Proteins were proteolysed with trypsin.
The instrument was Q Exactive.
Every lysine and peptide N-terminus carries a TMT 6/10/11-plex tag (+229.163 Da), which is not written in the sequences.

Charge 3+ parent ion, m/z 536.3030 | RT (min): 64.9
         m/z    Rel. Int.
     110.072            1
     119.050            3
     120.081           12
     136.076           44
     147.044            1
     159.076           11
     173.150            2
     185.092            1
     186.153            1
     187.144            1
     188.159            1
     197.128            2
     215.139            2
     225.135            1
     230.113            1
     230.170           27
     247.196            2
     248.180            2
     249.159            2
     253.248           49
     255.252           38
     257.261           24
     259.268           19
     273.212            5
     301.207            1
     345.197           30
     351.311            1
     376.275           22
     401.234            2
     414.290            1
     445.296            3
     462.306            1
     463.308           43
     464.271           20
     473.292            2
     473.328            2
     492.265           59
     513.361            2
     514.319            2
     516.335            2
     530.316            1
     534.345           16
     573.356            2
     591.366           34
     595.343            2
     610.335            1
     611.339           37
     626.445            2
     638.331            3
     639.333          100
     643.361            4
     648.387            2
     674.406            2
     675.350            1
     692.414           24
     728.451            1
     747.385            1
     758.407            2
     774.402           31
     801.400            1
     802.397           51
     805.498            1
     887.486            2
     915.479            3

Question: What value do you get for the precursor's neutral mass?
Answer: 1605.887 Da, obtained as 3 × (m/z − 1.00728).

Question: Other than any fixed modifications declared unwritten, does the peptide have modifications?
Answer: No reportable modification.

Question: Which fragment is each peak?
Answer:
y1 +K: 376.275
y2 +S: 463.308
y3 +A: 534.345
y4 +G: 591.366
y5 +T: 692.414
y6 +I: 805.498
b1 +D: 345.197
b2 +F: 492.265
b3 +F: 639.333
b4 +Y: 802.397
b5 +I: 915.479
y2-H2O: 445.296
y3-H2O: 516.335
y4-H2O: 573.356
y5-H2O: 674.406
a2: 464.271
a3: 611.339
a4: 774.402
a5: 887.486
internal TG: 159.076
internal IT-CO: 187.144
internal IT-H2O: 197.128
internal IT: 215.139
internal TGA: 230.113
F immonium: 120.081
Y immonium: 136.076
tag ion: 230.170

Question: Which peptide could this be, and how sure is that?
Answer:
1. DFFYITGASK 0.99

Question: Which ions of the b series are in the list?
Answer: b1, b2, b3, b4 and b5.

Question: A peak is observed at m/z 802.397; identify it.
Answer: It is b4 at m/z 802.397: the first 4 residues (DFFY), charge 1+.

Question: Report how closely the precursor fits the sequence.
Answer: The calculated m/z is 536.3009, so the error is +3.9 ppm.

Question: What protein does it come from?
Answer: Endoplasmin homolog (KIW84_060072, A0A9D4VYL1, Pisum sativum), residues 569 to 578 (not unique: other genes encoding it, 2).